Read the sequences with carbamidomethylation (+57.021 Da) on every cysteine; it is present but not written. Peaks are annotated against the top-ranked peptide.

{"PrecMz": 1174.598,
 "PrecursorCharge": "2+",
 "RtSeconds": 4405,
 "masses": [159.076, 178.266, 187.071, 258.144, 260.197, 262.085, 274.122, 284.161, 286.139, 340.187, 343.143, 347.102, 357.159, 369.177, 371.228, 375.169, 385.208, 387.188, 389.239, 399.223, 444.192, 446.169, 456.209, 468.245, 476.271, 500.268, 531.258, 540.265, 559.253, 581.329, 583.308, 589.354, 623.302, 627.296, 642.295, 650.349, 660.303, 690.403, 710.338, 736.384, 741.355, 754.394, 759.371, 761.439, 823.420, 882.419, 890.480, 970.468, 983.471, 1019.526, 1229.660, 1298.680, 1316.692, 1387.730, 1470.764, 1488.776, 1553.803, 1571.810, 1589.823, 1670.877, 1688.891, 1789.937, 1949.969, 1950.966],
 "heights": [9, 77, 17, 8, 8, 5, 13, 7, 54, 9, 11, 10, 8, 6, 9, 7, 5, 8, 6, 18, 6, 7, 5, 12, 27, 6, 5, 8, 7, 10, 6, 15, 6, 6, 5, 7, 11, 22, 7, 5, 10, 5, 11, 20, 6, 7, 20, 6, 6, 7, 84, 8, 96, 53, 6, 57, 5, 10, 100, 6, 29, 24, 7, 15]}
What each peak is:
- y2 +LK, 260.197
- y3 +E, 389.239
- y4 +S, 476.271
- y5 +L, 589.354
- y6 +T, 690.403
- y7 +A, 761.439
- y8 +E, 890.480
- y9 +E, 1019.526
- y11 +PL, 1229.660
- y12 +S, 1316.692
- y13 +A, 1387.730
- y14 +T, 1488.776
- y15 +T, 1589.823
- y16 +V, 1688.891
- y17 +T, 1789.937
- y18 +C, 1949.969
- b2 +GE, 187.071
- b3 +V, 286.139
- b4 +L, 399.223
- b5 +C, 559.253
- b6 +T, 660.303
- b7 +V, 759.371
- y3-H2O, 371.228
- y12-H2O, 1298.680
- y14-H2O, 1470.764
- y14-NH3++, 736.384
- y15-H2O, 1571.810
- y16-H2O, 1670.877
- b6-H2O, 642.295
- b7-H2O, 741.355
- a2, 159.076
- a3, 258.144
- a5, 531.258
- int. CT, 262.085
- int. LC, 274.122
- int. PLE, 340.187
- int. LCT-H2O, 357.159
- int. LCT, 375.169
- int. PLEEA, 540.265
- y18 isotope, 1950.966
Sequence: GEVLCTVTTASPLEEATLSELK 0.99
PTMs: only the fixed ones | Matched intensity: 78% | Bonds covered: 18 of 21 | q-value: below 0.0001 | Measured neutral mass: 2347.181 Da | Stretches of unproven order: G1-E2, P12-L13, L21-K22

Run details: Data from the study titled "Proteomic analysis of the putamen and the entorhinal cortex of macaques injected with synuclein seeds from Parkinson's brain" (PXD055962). Baboons were injected in the striatum with small or large alpha-synuclein proteopathic seeds purified from Parkinson's disease brains to study prion-like spreading in primates. Proteomics of the putamen (local) and entorhinal cortex (distant) was performed to assess temporal and spatial responses to seed injection. Conditions of this sample: organism: Papio (baboon). The protease used was trypsin. Setup: Orbitrap Fusion Lumos, HCD.